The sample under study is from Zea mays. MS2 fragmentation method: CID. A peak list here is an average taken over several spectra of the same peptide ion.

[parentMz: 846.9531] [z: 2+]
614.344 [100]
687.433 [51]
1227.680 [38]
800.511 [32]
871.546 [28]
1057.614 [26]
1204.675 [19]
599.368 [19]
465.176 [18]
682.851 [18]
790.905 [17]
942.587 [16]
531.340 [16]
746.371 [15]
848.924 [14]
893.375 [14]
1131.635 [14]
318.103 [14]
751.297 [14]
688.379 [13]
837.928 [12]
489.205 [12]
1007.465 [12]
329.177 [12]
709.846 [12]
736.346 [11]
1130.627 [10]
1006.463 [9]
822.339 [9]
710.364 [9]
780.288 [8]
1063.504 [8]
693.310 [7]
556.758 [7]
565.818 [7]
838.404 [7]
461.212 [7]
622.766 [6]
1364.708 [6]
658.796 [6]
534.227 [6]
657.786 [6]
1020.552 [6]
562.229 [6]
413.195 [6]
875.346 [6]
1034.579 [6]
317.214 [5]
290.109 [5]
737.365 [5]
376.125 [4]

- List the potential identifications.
  ISGAC(cam)FDAALGVITGLK
Confidence: near certain, 99%
Next best: none

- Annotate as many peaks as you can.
  687.433 → y(7)
800.511 → y(8)
871.546 → y(9)
1057.614 → y(11)
1204.675 → y(12)
682.851 → y(13)++
942.587 → y(10)
531.340 → y(5)
893.375 → b(9)
751.297 → b(7)
837.928 → p-H2O++
489.205 → b(5)
329.177 → b(4)
1006.463 → b(10)
822.339 → b(8)
461.212 → a(5)
1364.708 → y(13)
875.346 → b(9)-H2O
317.214 → y(3)
376.125 → SGAC(cam) internal